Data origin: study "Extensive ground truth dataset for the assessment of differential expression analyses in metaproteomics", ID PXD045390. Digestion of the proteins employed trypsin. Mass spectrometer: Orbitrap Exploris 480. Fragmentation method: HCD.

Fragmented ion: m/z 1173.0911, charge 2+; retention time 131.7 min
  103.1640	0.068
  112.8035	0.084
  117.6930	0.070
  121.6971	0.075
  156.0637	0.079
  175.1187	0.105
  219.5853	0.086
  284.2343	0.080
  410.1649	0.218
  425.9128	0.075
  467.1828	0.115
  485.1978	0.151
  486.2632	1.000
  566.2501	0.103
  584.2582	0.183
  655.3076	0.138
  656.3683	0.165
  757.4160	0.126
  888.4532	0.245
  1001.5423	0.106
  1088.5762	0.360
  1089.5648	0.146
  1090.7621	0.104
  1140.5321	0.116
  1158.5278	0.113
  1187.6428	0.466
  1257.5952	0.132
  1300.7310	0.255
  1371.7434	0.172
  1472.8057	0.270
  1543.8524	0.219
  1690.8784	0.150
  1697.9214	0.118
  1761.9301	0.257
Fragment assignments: 175.1187 = y(1) +R, 486.2632 = y(4) +PVD, 656.3683 = y(6) +GI, 757.4160 = y(7) +T, 888.4532 = y(8) +M, 1001.5423 = y(9) +I, 1088.5762 = y(10) +S, 1187.6428 = y(11) +V, 1300.7310 = y(12) +I, 1371.7434 = y(13) +A, 1472.8057 = y(14) +T, 1543.8524 = y(15) +A, 1690.8784 = y(16) +M[Oxidation], 1761.9301 = y(17) +A, 485.1978 = b(6), 584.2582 = b(7) +V, 655.3076 = b(8) +A, 1158.5278 = b(13), 1257.5952 = b(14) +V, 1697.9214 = y(17)-CH4SO, 410.1649 = b(5)-H2O, 467.1828 = b(6)-H2O, 566.2501 = b(7)-H2O, 1140.5321 = b(13)-H2O
Plausible peptides:
* DGPSAGVAM[Oxidation]ATAIVSIMTGIPVDR: almost certain
Elemental formula: C99H169N27O34S2; Mass error: -3.8 ppm; Bond coverage: 15 of 23; Order taken from the database: D1-G6, G19-I20, P21-D23